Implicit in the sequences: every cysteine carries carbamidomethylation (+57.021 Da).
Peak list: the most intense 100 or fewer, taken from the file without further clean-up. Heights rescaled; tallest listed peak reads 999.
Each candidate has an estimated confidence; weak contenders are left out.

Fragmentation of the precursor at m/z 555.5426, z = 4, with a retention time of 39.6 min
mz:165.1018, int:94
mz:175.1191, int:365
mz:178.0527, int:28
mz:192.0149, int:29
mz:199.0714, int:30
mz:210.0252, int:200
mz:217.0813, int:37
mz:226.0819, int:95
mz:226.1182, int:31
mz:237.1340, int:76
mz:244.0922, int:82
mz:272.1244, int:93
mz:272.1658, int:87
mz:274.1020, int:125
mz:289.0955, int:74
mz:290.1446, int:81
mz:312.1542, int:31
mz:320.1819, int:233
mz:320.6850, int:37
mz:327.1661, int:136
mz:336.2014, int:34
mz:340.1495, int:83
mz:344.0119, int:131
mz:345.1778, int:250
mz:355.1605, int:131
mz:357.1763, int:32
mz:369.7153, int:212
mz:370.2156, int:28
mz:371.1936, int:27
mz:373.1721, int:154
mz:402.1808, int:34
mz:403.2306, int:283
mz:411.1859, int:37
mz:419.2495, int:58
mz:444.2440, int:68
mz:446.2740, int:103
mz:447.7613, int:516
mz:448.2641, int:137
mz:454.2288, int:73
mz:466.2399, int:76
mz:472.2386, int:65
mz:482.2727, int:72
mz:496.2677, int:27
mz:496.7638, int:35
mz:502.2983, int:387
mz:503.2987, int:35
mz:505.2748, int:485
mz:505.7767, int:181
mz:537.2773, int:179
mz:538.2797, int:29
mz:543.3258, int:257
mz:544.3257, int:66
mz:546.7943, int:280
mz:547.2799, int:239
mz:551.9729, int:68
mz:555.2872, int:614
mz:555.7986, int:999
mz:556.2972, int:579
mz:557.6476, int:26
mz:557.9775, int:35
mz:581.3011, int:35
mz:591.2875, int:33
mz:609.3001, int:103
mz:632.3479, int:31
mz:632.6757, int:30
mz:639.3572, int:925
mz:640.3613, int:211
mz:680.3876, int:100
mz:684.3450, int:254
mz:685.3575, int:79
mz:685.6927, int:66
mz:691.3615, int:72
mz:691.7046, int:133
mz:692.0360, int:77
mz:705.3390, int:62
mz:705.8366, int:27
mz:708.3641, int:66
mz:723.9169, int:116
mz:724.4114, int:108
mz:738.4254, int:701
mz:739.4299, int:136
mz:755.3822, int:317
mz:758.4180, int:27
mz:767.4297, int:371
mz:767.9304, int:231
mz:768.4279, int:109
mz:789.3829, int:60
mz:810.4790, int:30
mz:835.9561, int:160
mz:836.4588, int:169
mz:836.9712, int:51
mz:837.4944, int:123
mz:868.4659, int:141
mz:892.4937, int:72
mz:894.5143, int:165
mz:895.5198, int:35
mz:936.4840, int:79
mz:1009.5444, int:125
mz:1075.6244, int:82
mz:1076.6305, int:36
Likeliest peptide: FCQLHSSGARPPAPAVPGLTR
How sure: 99%
Other contenders: none close
Modifications: only the fixed ones
Elemental formula: C97H155N31O27S
Monoisotopic mass: 2218.1429 Da
Precursor error: -0.7 ppm
Matched intensity: 18%
Bond coverage: 12 of 20
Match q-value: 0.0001
Source protein: Latent-transforming growth factor beta-binding protein 4 (LTBP4, Q8N2S1)
Protein positions: 179-199
Measured neutral mass: 2218.141 Da
Order not shown by the fragments: C2-Q3, G8-R10, P11-A13, P14-A15, G18-T20
Labelled peaks:
175.12 → y1
446.27 → y4
543.33 → y5
272.17 → y5^2+
810.48 → y8
1075.62 → y11
680.39 → y14^2+
723.92 → y15^2+
767.43 → y16^2+
835.96 → y17^2+
557.65 → y17^3+
892.49 → y18^2+
691.36 → y20^3+
705.34 → b13^2+
789.38 → b15^2+
758.42 → y16-H2O^2+
544.33 → y5 iso1
557.98 → y17^3+ iso1
705.84 → b13^2+ iso1
767.93 → y16^2+ iso1
768.43 → y16^2+ iso2
836.46 → y17^2+ iso1
1076.63 → y11 iso1
Probable second peptide in the scan: QDIAFAYQR/2 at m/z 556.28, with b2 244.09, b3 357.18, y3 466.24, y4 537.28, y5 684.35, y6 755.38, y7 868.47

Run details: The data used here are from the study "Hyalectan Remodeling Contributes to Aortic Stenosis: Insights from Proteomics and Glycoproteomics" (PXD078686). Material from Homo sapiens was analysed. Experimental condition: material: aortic valve leaflet; extract: 4 M guanidine hydrochloride extract (core matrisome), deglycosylated. Enzyme: trypsin. Spectra from Q Exactive HF, fragmentation method HCD.